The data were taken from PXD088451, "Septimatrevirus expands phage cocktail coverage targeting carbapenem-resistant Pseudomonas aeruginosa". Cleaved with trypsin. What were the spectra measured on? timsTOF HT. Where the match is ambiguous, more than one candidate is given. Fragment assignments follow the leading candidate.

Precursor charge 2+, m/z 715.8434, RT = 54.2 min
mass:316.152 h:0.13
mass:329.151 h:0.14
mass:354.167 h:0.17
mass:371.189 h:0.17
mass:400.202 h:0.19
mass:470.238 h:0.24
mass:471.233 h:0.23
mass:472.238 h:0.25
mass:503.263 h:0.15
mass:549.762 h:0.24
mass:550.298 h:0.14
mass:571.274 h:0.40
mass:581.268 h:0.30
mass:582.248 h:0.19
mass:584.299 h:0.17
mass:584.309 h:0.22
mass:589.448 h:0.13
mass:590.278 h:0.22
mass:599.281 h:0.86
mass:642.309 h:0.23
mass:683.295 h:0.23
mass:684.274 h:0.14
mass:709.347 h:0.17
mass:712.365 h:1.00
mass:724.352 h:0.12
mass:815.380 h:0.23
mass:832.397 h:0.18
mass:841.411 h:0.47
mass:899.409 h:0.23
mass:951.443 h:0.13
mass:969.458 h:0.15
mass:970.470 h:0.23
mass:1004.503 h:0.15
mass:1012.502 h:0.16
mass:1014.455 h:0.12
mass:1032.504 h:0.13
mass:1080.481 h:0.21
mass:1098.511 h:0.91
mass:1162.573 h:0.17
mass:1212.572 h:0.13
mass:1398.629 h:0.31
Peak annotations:
590.278 y5
832.397 y7
1032.504 y9
470.238 b5
599.281 b6
712.365 b7
841.411 b8
969.458 b9
1098.511 b10
316.152 y3-NH3
815.380 y7-NH3
581.268 b6-H2O
582.248 b6-NH3
951.443 b9-H2O
1080.481 b10-H2O
What it could be:
1. AQAQAEIEQELNS (very high)
Mods: none | Elemental formula: C58H95N17O25 | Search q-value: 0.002 | Measured neutral mass: 1429.672 Da | Residues whose order the peaks leave open: A1-Q4, L11-S13